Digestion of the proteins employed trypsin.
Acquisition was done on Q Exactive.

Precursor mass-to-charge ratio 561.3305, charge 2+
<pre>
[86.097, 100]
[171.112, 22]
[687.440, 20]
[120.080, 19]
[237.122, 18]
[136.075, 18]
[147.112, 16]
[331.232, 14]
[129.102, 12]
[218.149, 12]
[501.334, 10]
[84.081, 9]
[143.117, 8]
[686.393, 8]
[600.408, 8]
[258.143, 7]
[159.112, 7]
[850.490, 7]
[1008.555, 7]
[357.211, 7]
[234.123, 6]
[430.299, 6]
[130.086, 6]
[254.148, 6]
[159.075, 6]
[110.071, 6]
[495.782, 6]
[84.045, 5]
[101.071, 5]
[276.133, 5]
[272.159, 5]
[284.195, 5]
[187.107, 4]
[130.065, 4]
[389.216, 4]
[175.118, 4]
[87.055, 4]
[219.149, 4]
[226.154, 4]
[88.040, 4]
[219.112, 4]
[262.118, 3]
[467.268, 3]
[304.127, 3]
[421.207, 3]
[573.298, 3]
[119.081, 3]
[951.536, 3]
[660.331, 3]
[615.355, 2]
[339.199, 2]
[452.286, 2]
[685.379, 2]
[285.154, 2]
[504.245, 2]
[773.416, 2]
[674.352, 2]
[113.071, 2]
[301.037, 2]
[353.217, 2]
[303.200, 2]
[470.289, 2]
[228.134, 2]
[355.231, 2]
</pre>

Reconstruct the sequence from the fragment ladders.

The precursor ion at m/z 561.3305 carries charge 2+, so its neutral mass is 1120.646 Da.

y-ion ladder, read starting at the C-terminus, from H2O plus a proton (19.018):
y1 147.112: +128.094 = K
y2 218.149: +71.037 = A
y3 331.232: +113.083 = L/I
y4 430.299: +99.067 = V
y5 501.334: +71.035 = A
y6 600.408: +99.074 = V
y7 687.440: +87.032 = S
y8 850.490: +163.050 = Y
y9 951.536: +101.046 = T
y10 1008.555: +57.019 = G
End of the y ladder to MH+: 113.10 = L/I

b ions, from the N-terminus, starting at a proton (1.007):
b2 171.112: +170.105 = a gap that may be A + V, or G + L/I (this step gives no order)
b3 272.159: +101.047 = T

We match the spectrum to IGTYSVAVLAK, calculated mass 1120.649 Da. The steps do not tell L from I, so the letters chosen there are not shown by the ladders.

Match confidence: confident, 99%
Interpreted peaks:
m/z 147.112: y1 +K
m/z 218.149: y2 +A
m/z 331.232: y3 +L
m/z 430.299: y4 +V
m/z 501.334: y5 +A
m/z 600.408: y6 +V
m/z 687.440: y7 +S
m/z 850.490: y8 +Y
m/z 951.536: y9 +T
m/z 1008.555: y10 +G
m/z 171.112: b2 +IG
m/z 272.159: b3 +T
m/z 129.102: y1-H2O
m/z 130.086: y1-NH3
m/z 467.268: y9-H2O(2+)
m/z 495.782: y10-H2O(2+)
m/z 254.148: b3-H2O
m/z 504.245: b5-H2O
m/z 674.352: b7-H2O
m/z 773.416: b8-H2O
m/z 143.117: a2
m/z 159.075: GT internal
m/z 159.112: SV-CO internal
m/z 187.107: SV internal
m/z 258.143: SVA internal
m/z 284.195: AVL internal
m/z 355.231: AVLA internal
m/z 357.211: SVAV internal
m/z 421.207: YSVA internal
m/z 84.081: imm. K-NH3
m/z 86.097: imm. L/I
m/z 136.075: imm. Y